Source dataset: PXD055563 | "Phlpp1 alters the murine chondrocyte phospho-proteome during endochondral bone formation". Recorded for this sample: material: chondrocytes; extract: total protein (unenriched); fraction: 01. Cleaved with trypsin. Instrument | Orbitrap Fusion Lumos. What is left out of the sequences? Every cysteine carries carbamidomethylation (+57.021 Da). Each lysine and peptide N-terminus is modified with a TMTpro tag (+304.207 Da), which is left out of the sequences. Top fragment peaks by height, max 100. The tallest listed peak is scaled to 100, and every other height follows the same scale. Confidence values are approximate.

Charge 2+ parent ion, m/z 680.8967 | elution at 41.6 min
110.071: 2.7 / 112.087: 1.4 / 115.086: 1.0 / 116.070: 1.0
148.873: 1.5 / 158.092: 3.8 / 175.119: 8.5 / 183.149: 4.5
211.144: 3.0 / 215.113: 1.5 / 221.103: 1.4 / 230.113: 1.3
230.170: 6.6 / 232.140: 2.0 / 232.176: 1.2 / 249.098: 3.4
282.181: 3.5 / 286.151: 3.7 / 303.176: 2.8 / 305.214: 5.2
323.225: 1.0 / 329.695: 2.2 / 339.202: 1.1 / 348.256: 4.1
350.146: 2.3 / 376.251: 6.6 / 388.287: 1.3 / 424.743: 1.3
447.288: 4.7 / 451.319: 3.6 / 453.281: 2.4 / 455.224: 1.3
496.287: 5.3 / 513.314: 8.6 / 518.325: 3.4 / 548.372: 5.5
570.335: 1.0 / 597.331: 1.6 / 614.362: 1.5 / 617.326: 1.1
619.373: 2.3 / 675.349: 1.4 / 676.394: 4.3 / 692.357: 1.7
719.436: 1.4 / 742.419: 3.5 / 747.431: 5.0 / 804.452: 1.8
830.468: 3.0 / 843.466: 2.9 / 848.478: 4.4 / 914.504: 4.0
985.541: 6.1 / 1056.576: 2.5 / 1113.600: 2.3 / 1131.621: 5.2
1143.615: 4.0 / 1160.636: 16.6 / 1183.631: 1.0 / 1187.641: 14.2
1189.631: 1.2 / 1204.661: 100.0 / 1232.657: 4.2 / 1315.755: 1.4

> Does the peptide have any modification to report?
No, none.

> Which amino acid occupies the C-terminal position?
R = arginine.

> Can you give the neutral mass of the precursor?
1359.779 Da. Working: subtract the proton mass 1.00728 from the m/z, then multiply by 2.

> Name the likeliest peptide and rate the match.
AAATGATPIAGR
Confidence: 99%
Not ruled out: -

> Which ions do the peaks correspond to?
  112.087 R-NH3 immonium
  158.092 y(1)-NH3
  175.119 y(1)
  215.113 y(2)-NH3
  230.113 int. ATG
  232.140 y(2)
  282.181 int. PIA
  286.151 y(3)-NH3
  303.176 y(3)
  305.214 whole tag
  339.202 int. PIAG
  348.256 a(1)
  376.251 b(1)
  447.288 b(2)
  496.287 y(5)-NH3
  513.314 y(5)
  518.325 b(3)
  597.331 y(6)-NH3
  614.362 y(6)
  619.373 b(4)
  676.394 b(5)
  719.436 a(6)
  742.419 y(8)
  747.431 b(6)
  830.468 b(7)-H2O
  843.466 y(9)
  848.478 b(7)
  914.504 y(10)
  985.541 y(11)

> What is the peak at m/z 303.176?
The peak at m/z 303.176 is y(3): the last 3 residues (AGR), charge 1+.

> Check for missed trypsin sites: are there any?
None.